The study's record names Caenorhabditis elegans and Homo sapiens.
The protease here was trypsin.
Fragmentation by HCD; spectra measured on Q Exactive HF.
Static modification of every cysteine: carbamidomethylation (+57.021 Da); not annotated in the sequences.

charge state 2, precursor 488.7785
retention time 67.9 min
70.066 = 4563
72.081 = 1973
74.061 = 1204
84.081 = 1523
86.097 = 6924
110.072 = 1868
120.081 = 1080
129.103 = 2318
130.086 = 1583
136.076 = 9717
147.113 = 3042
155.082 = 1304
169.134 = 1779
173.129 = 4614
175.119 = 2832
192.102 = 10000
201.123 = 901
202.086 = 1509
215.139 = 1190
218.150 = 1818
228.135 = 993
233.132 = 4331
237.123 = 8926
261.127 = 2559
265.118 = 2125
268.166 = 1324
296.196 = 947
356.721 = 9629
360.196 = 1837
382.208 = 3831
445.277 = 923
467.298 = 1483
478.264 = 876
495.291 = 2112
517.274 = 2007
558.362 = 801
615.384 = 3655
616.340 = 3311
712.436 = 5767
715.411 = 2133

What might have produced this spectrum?
YTPGLNIAK
Assignment confidence: 99%

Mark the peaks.
147.113 → y1
218.150 → y2
445.277 → y4
558.362 → y5
615.384 → y6
712.436 → y7
356.721 → y7++
265.118 → b2
129.103 → y1-H2O
130.086 → y1-NH3
201.123 → y2-NH3
237.123 → a2
155.082 → int. PG
228.135 → int. LN
268.166 → int. PGL
382.208 → int. PGLN
495.291 → int. PGLNI
70.066 → Imm-P
74.061 → Imm-T
84.081 → Imm-K-NH3
86.097 → Imm-L/I
136.076 → Imm-Y

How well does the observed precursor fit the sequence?
By calculation the m/z is 488.7767, which means an error of +3.6 ppm.

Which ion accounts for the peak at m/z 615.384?
Assignment for m/z 615.384: y6, i.e. the last 6 residues (GLNIAK), charge 1+.

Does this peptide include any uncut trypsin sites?
There are none.

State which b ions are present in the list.
b2.